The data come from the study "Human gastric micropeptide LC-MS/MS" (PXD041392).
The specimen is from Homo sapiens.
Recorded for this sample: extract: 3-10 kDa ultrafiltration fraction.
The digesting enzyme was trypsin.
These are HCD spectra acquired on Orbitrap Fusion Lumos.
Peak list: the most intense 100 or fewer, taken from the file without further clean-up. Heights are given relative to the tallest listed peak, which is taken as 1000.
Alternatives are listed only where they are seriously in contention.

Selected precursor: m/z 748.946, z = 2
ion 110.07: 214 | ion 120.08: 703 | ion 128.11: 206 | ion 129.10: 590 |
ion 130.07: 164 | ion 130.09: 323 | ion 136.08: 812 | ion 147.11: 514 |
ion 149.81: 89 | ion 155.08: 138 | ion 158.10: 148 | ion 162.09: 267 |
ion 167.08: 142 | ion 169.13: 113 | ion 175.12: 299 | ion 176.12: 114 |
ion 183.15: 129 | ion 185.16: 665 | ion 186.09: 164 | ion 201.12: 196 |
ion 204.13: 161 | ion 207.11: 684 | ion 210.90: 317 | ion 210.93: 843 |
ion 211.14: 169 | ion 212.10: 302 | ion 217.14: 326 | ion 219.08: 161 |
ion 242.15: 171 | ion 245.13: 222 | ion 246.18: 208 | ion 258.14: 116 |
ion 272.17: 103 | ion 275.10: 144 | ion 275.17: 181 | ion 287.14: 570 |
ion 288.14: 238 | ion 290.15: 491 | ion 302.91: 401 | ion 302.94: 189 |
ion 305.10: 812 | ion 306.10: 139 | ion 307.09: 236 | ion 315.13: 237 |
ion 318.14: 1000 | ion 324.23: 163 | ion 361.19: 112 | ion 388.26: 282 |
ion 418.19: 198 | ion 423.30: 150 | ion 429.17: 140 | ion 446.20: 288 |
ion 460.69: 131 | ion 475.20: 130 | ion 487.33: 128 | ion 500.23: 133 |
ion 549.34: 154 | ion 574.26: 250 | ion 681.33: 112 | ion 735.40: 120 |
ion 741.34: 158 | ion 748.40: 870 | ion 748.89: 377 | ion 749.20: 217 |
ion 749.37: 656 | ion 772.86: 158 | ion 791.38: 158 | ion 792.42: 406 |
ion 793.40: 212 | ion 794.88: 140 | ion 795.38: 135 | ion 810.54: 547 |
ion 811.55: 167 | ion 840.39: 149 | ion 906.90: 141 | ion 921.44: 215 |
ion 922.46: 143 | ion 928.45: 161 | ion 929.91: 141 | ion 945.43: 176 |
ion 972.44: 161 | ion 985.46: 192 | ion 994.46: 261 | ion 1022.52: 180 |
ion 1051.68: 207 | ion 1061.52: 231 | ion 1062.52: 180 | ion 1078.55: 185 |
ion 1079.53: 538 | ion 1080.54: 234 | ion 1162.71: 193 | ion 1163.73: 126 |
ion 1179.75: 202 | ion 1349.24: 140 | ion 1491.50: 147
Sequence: [+26.0157]-YQQAGLPLIVLAGK
Confidence: 0.90
Close rivals: none
Explained intensity: 28%
Protein: Cytoplasmic aconitate hydratase (ACO1, P21399)
Residues: 759-772
Organism: Homo sapiens
Residues the ladder does not order: Y1-Q2, A4-G5, P7-I9
Ion assignments: y(1) at 147.11, y(2) at 204.13, y(3) at 275.17, y(4) at 388.26, y(5) at 487.33, y(8) at 810.54, y(11) at 1051.68, y(12) at 1179.75, b(2) at 318.14, b(3) at 446.20, b(5) at 574.26, y(1)-H2O at 129.10, y(1)-NH3 at 130.09, y(3)-NH3 at 258.14, y(12)-NH3 at 1162.71, b(3)-NH3 at 429.17, a(1) at 162.09, a(2) at 290.15, internal AGL at 242.15, internal LPL at 324.23, imm(Y) at 136.08, y(8) 13C at 811.55